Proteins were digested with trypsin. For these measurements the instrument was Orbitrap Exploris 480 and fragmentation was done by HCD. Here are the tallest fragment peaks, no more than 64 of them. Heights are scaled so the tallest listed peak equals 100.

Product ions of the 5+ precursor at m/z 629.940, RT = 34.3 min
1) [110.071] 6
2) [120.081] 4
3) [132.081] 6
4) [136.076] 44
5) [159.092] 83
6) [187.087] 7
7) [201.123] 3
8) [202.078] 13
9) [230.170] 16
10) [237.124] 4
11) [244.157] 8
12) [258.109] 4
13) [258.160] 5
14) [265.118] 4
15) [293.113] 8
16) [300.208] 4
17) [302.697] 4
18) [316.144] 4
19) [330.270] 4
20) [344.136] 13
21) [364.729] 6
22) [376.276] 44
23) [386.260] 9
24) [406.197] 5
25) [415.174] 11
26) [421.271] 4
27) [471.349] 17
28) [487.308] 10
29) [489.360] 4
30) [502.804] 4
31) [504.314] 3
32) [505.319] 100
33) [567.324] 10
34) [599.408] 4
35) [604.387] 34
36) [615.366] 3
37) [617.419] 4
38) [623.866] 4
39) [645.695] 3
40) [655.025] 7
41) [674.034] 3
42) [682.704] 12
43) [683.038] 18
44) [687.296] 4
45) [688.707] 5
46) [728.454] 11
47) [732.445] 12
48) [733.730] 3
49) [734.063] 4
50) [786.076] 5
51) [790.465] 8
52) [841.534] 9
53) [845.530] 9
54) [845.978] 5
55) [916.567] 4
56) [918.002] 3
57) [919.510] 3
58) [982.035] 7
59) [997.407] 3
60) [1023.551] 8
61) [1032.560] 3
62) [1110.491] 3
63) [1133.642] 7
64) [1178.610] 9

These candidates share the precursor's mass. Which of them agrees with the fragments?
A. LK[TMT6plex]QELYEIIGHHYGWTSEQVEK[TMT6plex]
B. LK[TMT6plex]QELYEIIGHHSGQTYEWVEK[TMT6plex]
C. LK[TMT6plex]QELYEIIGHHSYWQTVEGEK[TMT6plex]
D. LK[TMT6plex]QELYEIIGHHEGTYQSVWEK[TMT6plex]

Pick B, LK[TMT6plex]QELYEIIGHHSGQTYEWVEK[TMT6plex].

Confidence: 99%
Explained peaks:
y1: 376.28
y2: 505.32
y3: 604.39
y3++: 302.70
y4: 790.47
y5: 919.51
b2: 471.35
b3: 599.41
b3++: 300.21
b4: 728.45
b4++: 364.73
b5: 841.53
b5++: 421.27
b6++: 502.80
b7: 1133.64
b7++: 567.32
b8++: 623.87
b12++: 845.98
b14++: 918.00
b15++: 982.04
b15+++: 655.03
b16++: 1032.56
b16+++: 688.71
b18++: 1178.61
b18+++: 786.08
y2-H2O: 487.31
y2-H2O++: 244.16
b16-H2O++: 1023.55
TY-CO internal: 237.12
QE internal: 258.11
TY internal: 265.12
YE internal: 293.11
ELY internal: 406.20
K[TMT6plex]QE internal: 615.37
H immonium: 110.07
Y immonium: 136.08
W immonium: 159.09
whole tag: 230.17